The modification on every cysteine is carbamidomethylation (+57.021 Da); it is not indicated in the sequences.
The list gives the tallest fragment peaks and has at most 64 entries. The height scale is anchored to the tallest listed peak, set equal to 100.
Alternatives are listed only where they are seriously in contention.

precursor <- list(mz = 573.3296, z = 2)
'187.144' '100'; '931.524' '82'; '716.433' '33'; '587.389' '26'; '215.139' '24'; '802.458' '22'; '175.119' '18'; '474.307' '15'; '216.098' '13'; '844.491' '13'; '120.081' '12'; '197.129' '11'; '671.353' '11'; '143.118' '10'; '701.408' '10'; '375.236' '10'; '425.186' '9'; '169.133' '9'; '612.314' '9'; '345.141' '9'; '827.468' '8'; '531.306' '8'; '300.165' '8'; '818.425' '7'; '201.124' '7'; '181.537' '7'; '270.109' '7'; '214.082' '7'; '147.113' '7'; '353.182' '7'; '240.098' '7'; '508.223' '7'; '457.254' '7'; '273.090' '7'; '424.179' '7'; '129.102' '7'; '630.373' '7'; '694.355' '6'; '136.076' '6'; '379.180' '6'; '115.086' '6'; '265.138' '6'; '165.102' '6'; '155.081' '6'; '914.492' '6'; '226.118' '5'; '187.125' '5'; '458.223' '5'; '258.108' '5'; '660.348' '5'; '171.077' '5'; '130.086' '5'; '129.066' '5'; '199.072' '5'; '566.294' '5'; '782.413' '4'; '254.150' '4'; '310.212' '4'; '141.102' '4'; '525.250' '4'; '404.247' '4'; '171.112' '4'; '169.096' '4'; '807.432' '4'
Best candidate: TLSQELVSLR
Probability correct: 99%
Elemental formula: C49H88N14O17
Theoretical neutral mass: 1144.6452 Da
Intensity explained: 56%
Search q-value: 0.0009
Protein: Microtubule-associated tumor suppressor 1 homolog (Mtus1, Q5HZI1)
Protein positions: 892-901
Species: Mus musculus
Neutral mass: 1144.645 Da
Order not fixed by the main ion series: T1-L2, S8-L9
Peak annotations:
- y1, 175.119
- y3, 375.236
- y4, 474.307
- y5, 587.389
- y6, 716.433
- y7, 844.491
- y8, 931.524
- b2, 215.139
- y7-17, 827.468
- y8-17, 914.492
- b2-18, 197.129
- a2, 187.144
- internal LS, 201.124
- internal SQ, 216.098
- internal QE-18, 240.098
- internal QE, 258.108
- internal SQE, 345.141
- internal LSQE, 458.223
Probably mixed in: SSGLTAVWVAR (2+), giving y4 531.306, y5 630.373, y6 701.408, y7 802.458

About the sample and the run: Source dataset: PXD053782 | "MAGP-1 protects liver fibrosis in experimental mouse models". Taxonomy: Mus musculus. Conditions of this sample: material: liver extracellular matrix scaffold; genotype: wild type (Mfap2+/+ littermate); treatment: carbon tetrachloride (CCl4) injection; time: 8 weeks of CCl4; extract: decellularized insoluble matrix, in-solution digest. The protein sample was treated with trypsin for digestion. MS2 spectra: HCD, acquired on LTQ Orbitrap Elite.